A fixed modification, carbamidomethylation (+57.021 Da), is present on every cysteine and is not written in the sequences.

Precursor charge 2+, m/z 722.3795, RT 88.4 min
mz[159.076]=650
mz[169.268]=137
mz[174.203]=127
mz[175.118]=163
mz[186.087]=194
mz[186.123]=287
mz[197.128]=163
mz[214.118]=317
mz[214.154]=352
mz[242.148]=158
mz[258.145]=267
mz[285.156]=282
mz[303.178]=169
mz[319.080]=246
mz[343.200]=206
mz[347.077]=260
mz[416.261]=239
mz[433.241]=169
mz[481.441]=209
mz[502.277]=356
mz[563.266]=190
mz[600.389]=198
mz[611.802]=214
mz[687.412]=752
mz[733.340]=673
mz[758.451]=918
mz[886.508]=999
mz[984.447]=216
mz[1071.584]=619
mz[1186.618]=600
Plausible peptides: {"SAVDGQQASALLQR": "almost certain, 99%"}
Modified residues: none
Calculated monoisotopic mass: 1442.7478 Da
Share of listed intensity explained: 63%
Backbone bonds with an ion: 10 of 13
From protein: Alpha-2-macroglobulin homolog (PA4489, Q9HVT2)
Taxon: Pseudomonas aeruginosa
Precursor neutral mass: 1442.744 Da
What each peak is:
  175.118 y1 +R
  303.178 y2 +Q
  416.261 y3 +L
  600.389 y5 +AL
  687.412 y6 +S
  758.451 y7 +A
  886.508 y8 +Q
  1071.584 y10 +GQ
  1186.618 y11 +D
  159.076 b2 +SA
  258.145 b3 +V
  186.087 GQ internal
  214.154 LQ-CO internal
  242.148 LQ internal
  343.200 ASAL internal

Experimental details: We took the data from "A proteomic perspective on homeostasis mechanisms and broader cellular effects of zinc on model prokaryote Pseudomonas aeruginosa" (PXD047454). The sample comes from Pseudomonas aeruginosa PAO1. Recorded for this sample: material: cells; medium: M9 minimal medium; time: 16 h (mid-log phase). The digest was prepared with trypsin. The data come from Q Exactive.